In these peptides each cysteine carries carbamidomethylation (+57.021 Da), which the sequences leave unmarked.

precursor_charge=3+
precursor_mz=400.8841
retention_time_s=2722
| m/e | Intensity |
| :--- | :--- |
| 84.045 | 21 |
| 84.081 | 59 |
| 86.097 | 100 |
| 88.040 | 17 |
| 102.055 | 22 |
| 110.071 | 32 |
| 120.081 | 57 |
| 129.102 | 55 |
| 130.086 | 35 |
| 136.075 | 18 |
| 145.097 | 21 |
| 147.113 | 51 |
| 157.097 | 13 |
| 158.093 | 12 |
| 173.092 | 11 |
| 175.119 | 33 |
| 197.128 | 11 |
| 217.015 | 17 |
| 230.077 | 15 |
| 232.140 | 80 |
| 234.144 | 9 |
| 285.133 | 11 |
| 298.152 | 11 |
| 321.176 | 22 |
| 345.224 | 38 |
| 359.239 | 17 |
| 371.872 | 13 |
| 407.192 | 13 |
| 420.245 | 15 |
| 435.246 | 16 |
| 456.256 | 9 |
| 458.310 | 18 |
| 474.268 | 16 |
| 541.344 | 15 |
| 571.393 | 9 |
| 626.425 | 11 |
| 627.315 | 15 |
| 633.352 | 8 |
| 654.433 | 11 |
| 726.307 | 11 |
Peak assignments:
ion	m/z
y1	147.11
y2	234.14
y3	321.18
y4	420.25
y6	633.35
y8 2+	435.25
y10 3+	371.87
y1-H2O	129.10
y1-NH3	130.09
a2	157.10
immonium K-NH3	84.08
immonium H	110.07
immonium F	120.08
Best hit: SPFHVNVVSSK (secure, 99%)
Theoretical neutral mass: 1199.6299 Da | Error: +0.5 ppm | Observed mass: 1199.630 Da

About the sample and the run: Digestion enzyme: trypsin. Setup: Q Exactive HF-X, HCD.